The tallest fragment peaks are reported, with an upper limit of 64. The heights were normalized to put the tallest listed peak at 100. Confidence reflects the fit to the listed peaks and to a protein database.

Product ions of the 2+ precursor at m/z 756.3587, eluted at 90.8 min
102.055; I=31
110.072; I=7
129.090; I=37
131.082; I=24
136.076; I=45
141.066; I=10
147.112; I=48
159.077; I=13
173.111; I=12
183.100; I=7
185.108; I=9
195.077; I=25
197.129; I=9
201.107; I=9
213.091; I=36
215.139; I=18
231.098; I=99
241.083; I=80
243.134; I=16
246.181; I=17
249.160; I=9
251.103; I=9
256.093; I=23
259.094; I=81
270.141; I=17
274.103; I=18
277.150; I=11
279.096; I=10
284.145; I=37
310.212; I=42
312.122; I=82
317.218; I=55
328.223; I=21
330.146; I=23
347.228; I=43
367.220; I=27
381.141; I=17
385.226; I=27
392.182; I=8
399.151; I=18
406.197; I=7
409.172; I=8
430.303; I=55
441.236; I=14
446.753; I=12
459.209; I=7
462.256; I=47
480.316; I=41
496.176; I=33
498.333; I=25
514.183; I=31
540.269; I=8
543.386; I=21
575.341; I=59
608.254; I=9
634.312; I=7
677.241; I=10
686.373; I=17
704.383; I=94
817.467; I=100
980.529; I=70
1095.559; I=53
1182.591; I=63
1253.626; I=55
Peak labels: y1 +K 147.112, y2 +V 246.181, y3 +T 347.228, y4 +D 462.256, y5 +L 575.341, y6 +E 704.383, y7 +L 817.467, y8 +Y 980.529, y9 +D 1095.559, y10 +S 1182.591, y11 +A 1253.626, b2 +EE 259.094, y6-18 686.373, b2-18 241.083, b3-18 312.122, b4-18 399.151, b5-18 514.183, b6-18 677.241, a1 102.055, a2 231.098, internal AS-28 131.082, internal AS-18 141.066, internal AS 159.077, internal LE-28 215.139, internal LE 243.134, internal DY-28 251.103, internal ASD-18 256.093, internal ASD 274.103, internal DY 279.096, internal DYL 392.182, internal YLE 406.197, internal ELDT 459.209, Imm-Y 136.076
Ranking:
1. EEASDYLELDTVK [99%]
Chemical formula: C65H102N14O27 | Calculated mass: 1510.7039 Da | Precursor mass error: -0.7 ppm | Intensity explained: 66% | Bond coverage: 11 of 12 | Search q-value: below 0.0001 | Neutral mass: 1510.703 Da | Stretches of unproven order: none

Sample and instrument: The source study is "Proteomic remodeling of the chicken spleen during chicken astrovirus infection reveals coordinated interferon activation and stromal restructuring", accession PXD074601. This sample is of Gallus gallus origin. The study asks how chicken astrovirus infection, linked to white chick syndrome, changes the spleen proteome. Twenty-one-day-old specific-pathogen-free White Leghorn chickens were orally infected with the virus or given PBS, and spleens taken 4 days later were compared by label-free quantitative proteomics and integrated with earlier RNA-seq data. Conditions of this sample: strain: specific-pathogen-free White Leghorn; material: spleen; time: 4 days post-infection. Enzymatic digestion was performed using trypsin. The instrument in this experiment was Q Exactive.